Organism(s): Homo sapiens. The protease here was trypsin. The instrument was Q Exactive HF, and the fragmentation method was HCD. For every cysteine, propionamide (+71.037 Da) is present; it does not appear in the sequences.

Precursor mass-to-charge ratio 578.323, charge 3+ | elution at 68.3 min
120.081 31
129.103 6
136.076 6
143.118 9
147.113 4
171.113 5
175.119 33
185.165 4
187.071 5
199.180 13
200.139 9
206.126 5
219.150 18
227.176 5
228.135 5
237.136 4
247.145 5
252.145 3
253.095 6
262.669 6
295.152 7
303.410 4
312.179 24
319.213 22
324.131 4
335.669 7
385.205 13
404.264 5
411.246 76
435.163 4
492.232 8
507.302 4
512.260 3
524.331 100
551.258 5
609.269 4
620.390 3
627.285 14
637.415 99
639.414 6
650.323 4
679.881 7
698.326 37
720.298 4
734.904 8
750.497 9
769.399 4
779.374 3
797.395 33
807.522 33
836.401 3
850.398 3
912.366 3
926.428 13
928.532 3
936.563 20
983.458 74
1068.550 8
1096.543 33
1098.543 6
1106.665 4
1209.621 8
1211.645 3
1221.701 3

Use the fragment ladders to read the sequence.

The precursor sits at m/z 578.323 with charge 3+, so the neutral mass is 1731.947 Da.

y series, C-terminal residue first, counted from water plus a proton (19.018):
y1 175.119: +156.101 = R
y2 312.179: +137.060 = H
y3 411.246: +99.067 = V
y4 524.331: +113.085 = L/I
y5 637.415: +113.084 = L/I
y6 750.497: +113.082 = L/I
y7 807.522: +57.025 = G
y8 936.563: +129.041 = E
y10 1106.665: +170.102 = a mass that would fit A + V, or G + L/I
y11 1221.701: +115.036 = D
The last y ion falls 511.25 short of MH+, which corresponds to unidentified residues

Start at 1.007 (a proton) and follow the b series from the N-terminus:
b2 247.145: +246.138 = a mass that would fit F + V
b4 512.260: +265.115 = a mass that would fit H + Q
b5 627.285: +115.025 = D
b6 698.326: +71.041 = A
b7 797.395: +99.069 = V
b8 926.428: +129.033 = E
b9 983.458: +57.030 = G
b10 1096.543: +113.085 = L/I
b11 1209.621: +113.078 = L/I

Result: {246.138}{265.115}DAVEGLLLVHR, incomplete where a mass is shown. I and L are not distinguished.

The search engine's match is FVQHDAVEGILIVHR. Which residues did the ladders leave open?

The gap of 246.138 is FV, calculated 246.137.
The gap of 265.115 is QH, calculated 265.117.
Total: 1731.942 Da calculated, 1731.947 Da from the precursor.

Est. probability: 99%
Peak labels:
mz,ion
120.081,imm(F)
143.118,internal AV-CO
171.113,internal AV
175.119,y1
187.071,internal DA
199.180,internal IL-CO
200.139,internal VQ-CO
206.126,y3++
219.150,a2
227.176,internal IL
228.135,internal VQ
237.136,internal VH
247.145,b2
253.095,internal HD
262.669,y4++
295.152,y2-NH3
312.179,y2
319.213,y5++
324.131,internal HDA
404.264,y7++
411.246,y3
492.232,b9++
507.302,y4-NH3
512.260,b4
524.331,y4
620.390,y5-NH3
627.285,b5
637.415,y5
679.881,y12++
698.326,b6
734.904,y13-H2O++
750.497,y6
769.399,a7
797.395,b7
807.522,y7
926.428,b8
936.563,y8
983.458,b9
1068.550,a10
1096.543,b10
1106.665,y10
1209.621,b11
1221.701,y11